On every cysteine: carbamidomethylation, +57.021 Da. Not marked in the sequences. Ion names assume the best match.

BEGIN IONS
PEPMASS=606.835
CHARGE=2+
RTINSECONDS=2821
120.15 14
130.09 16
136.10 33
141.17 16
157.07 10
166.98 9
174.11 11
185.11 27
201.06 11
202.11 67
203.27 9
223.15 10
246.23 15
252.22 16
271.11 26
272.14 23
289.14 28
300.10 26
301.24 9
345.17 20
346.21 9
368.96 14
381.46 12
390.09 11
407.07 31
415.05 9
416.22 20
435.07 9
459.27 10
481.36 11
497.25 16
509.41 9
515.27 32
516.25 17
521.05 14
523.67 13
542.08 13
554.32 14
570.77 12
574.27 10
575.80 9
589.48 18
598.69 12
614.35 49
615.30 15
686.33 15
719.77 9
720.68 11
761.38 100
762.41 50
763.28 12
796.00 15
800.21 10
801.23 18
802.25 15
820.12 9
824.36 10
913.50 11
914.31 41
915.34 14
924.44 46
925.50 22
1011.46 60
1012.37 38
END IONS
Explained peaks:
immonium F: 120.15
immonium Y: 136.10
a2: 174.11
b2: 202.11
y2: 246.23
b3-18: 271.11
b3: 289.14
y3: 345.17
y4: 416.22
b4-17: 435.07
y5: 515.27
y6: 614.35
y6+i: 615.30
y7: 761.38
y7+i: 762.41
y8: 924.44
y8+i: 925.50
y9: 1011.46
y9+i: 1012.37
Assignment: SNSYFVVAVVK
Posterior probability: 0.99
Runners-up: -
Molecular formula: C57H89N13O16
Explained intensity: 51%
Bond coverage: 8 of 10
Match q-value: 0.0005
Protein match: Melanotransferrin (MELTF, A0A8D1ED81)
Location: 448-458
Residues the ladder does not order: S1-N2, V10-K11

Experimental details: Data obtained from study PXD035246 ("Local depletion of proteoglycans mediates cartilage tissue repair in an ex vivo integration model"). The biological source of the sample is Sus scrofa domesticus. Sample conditions: material: articular cartilage explant; medium: SILAC DMEM with 10% dialyzed FBS, heavy arginine and lysine. Protease used: trypsin. Acquired on Orbitrap Fusion Lumos with HCD. MS2 resolution: low (0.5 m/z tolerance).